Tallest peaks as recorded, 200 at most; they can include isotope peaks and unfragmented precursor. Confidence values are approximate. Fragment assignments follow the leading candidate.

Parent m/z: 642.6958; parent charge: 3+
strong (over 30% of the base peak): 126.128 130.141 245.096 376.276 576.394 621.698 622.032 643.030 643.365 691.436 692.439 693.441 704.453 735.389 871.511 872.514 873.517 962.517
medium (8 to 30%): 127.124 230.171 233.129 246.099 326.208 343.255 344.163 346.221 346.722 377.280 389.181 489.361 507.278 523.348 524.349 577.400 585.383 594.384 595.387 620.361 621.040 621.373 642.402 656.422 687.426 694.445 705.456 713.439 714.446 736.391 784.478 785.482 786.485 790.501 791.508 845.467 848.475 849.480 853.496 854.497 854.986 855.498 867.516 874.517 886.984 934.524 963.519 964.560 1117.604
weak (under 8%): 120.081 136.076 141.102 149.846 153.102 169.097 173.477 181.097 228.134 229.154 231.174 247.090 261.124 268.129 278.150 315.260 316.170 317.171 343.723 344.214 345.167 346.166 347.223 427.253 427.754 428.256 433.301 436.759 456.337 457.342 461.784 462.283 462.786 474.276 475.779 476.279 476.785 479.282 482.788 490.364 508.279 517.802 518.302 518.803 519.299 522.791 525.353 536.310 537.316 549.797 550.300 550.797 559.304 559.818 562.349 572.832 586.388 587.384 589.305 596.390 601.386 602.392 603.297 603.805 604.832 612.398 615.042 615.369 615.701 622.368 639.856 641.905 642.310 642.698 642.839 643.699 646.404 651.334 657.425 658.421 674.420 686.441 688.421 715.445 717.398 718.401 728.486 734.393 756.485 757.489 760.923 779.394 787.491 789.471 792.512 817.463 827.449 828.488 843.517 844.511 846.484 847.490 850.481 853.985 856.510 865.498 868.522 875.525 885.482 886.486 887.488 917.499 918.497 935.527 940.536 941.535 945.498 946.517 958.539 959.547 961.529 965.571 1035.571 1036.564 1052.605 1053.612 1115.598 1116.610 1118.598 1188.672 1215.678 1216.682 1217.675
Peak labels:
y1	376.276
y2	489.361
y3	576.394
y4	704.453
y5	867.516
y6	964.560
y6 2+	482.788
b1	344.214
b2	507.278
b3	620.361
b4	735.389
b5	848.475
b6	962.517
y4-H2O	686.441
y4-NH3	687.426
y4-H2O 2+	343.723
y6-NH3 2+	474.276
b6-NH3	945.498
a2	479.282
a6	934.524
parent 3+	642.698
internal PYQ	389.181
immonium Y	136.076
intact tag	230.171
reporter	126.128
reporter	127.124
reporter	130.141
intact tag M+1	231.174
y1 M+1	377.280
y2 M+1	490.364
b2 M+1	508.279
y3 M+1	577.400
y4 M+1	705.456
b4 M+1	736.391
b5 M+1	849.480
b5 M+2	850.481
y5 M+1	868.522
a6 M+1	935.527
b6 M+1	963.519
y6 M+1	965.571
Proposed peptides:
1) (tmt)-NYLDLNPYQSLK(tmt) (confident, 99%)
PTMs: a TMT 6/10/11-plex tag on the N-terminus and a TMT 6/10/11-plex tag on K12
Calculated mass: 1925.0664 Da
Mass error: -0.4 ppm
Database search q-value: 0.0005
From protein: DNA-directed RNA polymerase subunit beta'' (rpoC2, Q7PCJ6)
Protein positions: 2054-2065
Precursor neutral mass: 1925.066 Da
Order taken from the database: none

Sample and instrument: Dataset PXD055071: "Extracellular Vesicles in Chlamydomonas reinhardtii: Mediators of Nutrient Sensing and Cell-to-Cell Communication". Taxonomy: Chlamydomonas reinhardtii. Conditions of this sample: material: extracellular vesicles from culture medium. Digestion of the proteins employed trypsin. MS/MS on Orbitrap Fusion, fragmentation by HCD.